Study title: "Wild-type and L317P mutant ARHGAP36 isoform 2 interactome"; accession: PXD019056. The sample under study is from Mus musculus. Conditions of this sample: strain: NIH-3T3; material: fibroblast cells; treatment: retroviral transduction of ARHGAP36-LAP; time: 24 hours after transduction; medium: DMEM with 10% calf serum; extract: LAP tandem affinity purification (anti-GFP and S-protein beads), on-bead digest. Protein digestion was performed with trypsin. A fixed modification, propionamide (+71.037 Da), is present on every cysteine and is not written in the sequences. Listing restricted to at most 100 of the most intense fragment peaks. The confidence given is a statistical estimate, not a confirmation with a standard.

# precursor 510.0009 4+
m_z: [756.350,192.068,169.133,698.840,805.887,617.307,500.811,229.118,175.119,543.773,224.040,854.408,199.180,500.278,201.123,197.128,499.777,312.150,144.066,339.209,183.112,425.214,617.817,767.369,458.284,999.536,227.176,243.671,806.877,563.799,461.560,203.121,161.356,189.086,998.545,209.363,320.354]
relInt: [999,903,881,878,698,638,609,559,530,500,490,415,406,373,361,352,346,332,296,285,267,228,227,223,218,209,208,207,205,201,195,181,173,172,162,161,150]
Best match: LDTPVDYFYRPETQHR
Match probability: 99%
Elemental formula: C92H133N25O28; Theoretical neutral mass: 2035.9752 Da; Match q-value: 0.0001; Source protein: General transcription factor 3C polypeptide 5 (Gtf3c5, Q8R2T8); Residues: 176-191; Protein's organism: Mus musculus; Measured neutral mass: 2035.974 Da
Peaks accounted for: y11²⁺ = 756.35, internal PV-CO = 169.13, y10²⁺ = 698.84, y12²⁺ = 805.89, y9²⁺ = 617.31, b2 = 229.12, y1 = 175.12, y8²⁺ = 543.77, y13²⁺ = 854.41, a2 = 201.12, internal PV = 197.13, b3-H2O = 312.15, y6 = 767.37